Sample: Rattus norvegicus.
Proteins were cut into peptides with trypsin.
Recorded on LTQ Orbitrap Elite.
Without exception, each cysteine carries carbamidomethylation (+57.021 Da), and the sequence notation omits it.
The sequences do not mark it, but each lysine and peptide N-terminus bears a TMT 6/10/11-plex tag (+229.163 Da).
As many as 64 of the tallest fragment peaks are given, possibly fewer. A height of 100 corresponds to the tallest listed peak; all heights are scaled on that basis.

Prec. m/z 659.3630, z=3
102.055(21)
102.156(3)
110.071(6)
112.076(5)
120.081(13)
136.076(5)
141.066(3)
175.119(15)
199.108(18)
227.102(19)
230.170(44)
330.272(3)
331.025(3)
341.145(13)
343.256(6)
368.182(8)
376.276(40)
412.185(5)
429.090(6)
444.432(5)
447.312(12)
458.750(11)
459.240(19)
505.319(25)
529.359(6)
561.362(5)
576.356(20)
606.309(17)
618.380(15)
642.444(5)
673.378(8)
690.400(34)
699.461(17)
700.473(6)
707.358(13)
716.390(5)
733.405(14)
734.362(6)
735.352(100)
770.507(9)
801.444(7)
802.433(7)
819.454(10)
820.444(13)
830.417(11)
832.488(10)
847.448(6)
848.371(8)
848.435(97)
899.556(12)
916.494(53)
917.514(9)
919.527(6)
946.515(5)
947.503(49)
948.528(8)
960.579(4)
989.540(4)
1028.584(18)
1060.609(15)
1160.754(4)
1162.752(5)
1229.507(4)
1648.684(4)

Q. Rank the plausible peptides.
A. NDFEIVLPENAEK
Match confidence: 0.99

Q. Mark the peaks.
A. immonium E 102.055, immonium F 120.081, int(PE-28) 199.108, int(PE) 227.102, whole tag 230.170, int(PEN) 341.145, y1 376.276, int(PENA) 412.185, y6^2 458.750, b2 459.240, y2 505.319, y3 576.356, b3 606.309, y4-17 673.378, y4 690.400, a4 707.358, b4 735.352, a5 820.444, b5-18 830.417, b5 848.435, y6 916.494, b6 947.503

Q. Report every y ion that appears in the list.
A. y1, y2, y3, y4 and y6.